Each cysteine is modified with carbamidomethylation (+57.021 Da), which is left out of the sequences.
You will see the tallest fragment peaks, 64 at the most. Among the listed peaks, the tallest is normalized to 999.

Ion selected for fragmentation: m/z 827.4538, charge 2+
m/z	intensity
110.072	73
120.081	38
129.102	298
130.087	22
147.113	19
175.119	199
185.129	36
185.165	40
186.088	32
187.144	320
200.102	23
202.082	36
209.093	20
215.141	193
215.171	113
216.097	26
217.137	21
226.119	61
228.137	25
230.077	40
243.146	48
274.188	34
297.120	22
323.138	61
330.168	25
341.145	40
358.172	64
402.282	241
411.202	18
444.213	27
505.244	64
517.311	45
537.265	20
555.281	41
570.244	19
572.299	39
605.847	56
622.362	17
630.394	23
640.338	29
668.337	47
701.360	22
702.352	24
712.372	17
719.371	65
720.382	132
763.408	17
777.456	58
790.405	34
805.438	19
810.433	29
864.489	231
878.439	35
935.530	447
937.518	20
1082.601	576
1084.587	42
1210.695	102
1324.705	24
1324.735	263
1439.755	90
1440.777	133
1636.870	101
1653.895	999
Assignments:
* 175.119 = y1
* 274.188 = y2
* 402.282 = y3
* 517.311 = y4
* 630.394 = y5
* 777.456 = y6
* 864.489 = y7
* 935.530 = y8
* 1082.601 = y9
* 1210.695 = y10
* 605.847 = y10^2+
* 1324.735 = y11
* 1439.755 = y12
* 720.382 = y12^2+
* 215.141 = b2
* 330.168 = b3
* 444.213 = b4
* 572.299 = b5
* 719.371 = b6
* 790.405 = b7
* 555.281 = b5-17
* 701.360 = b6-18
* 702.352 = b6-17
* 187.144 = a2
* 1653.895 = prec
* 202.082 = internal N(+0.98)N-28
* 230.077 = internal N(+0.98)N
* 243.146 = internal NK
* 358.172 = internal N(+0.98)NK
* 120.081 = imm. F
What it could be:
1. TLN(+0.98)NKFASFIDKVR - 99%
PTMs: deamidation on N3 | Formula: C75H120N20O22 | Monoisotopic mass: 1652.8886 Da | Precursor error: +2.7 ppm | Explained intensity: 74% | Measured neutral mass: 1652.893 Da | Order taken from the database: T1-L2

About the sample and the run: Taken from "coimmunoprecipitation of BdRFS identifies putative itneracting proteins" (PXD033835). This one is from Brachypodium distachyon. Conditions of this sample: material: leaf; health: healthy; extract: co-immunoprecipitation eluate, in-gel trypsin digest. Digestion of the proteins employed trypsin. MS used: Q Exactive HF. Charge deconvolution was applied to those fragments whose charge was readable.